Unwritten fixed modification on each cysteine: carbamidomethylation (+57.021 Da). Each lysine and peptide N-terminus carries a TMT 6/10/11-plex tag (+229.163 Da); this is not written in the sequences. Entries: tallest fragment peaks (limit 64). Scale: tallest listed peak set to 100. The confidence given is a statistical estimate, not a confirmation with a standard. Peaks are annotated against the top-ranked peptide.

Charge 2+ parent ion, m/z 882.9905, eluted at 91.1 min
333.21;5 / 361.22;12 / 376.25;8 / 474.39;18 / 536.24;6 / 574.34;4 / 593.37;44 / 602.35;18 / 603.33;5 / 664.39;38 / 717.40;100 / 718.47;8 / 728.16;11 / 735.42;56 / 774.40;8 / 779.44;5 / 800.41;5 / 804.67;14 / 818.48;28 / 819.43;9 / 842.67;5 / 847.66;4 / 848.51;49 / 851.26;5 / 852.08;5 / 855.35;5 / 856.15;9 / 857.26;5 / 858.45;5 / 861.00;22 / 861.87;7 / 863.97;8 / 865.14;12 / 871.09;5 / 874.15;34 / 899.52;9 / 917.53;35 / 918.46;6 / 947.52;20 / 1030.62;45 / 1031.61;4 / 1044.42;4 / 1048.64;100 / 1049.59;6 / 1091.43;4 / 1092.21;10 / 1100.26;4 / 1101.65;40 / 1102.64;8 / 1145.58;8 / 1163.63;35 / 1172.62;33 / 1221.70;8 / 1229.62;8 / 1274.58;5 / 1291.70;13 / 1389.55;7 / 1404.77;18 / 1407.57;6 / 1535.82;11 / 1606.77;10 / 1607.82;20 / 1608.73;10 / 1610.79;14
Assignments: 333.21 -> a1 | 361.22 -> b1 | 376.25 -> y1 | 474.39 -> b2 | 536.24 -> y2 | 574.34 -> a3 | 593.37 -> y3 | 602.35 -> b3 | 603.33 -> b3 iso1 | 664.39 -> y4 | 717.40 -> b4 | 735.42 -> y5 | 800.41 -> b5-H2O | 818.48 -> b5 | 819.43 -> b5 iso1 | 848.51 -> y6 | 874.15 -> precursor-H2O(2+) | 899.52 -> b6-H2O | 917.53 -> b6 | 918.46 -> b6 iso1 | 947.52 -> y7 | 1030.62 -> b7 | 1048.64 -> y8 | 1049.59 -> y8 iso1 | 1101.65 -> b8 | 1102.64 -> b8 iso1 | 1145.58 -> y9-H2O | 1163.63 -> y9 | 1172.62 -> b9 | 1229.62 -> b10 | 1291.70 -> y10 | 1404.77 -> y11
Leading candidate: MLQDTVLAAGCK 99%
Chemical formula: C70[13C]8H135N17[15N]2O22S2; Theoretical neutral mass: 1763.9680 Da; Explained intensity: 76%; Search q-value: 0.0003; Protein match: DNA-directed RNA polymerase III subunit RPC5 (POLR3E, Q9NVU0); Protein's organism: Homo sapiens; Order not shown by the fragments: none

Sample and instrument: Organism of origin: Homo sapiens. Conditions of this sample: fraction: 18. Peptides were generated by digestion with trypsin. Tandem mass spectra were obtained on Orbitrap Fusion Lumos by means of CID fragmentation. Fragment m/z values are accurate only to about 0.5.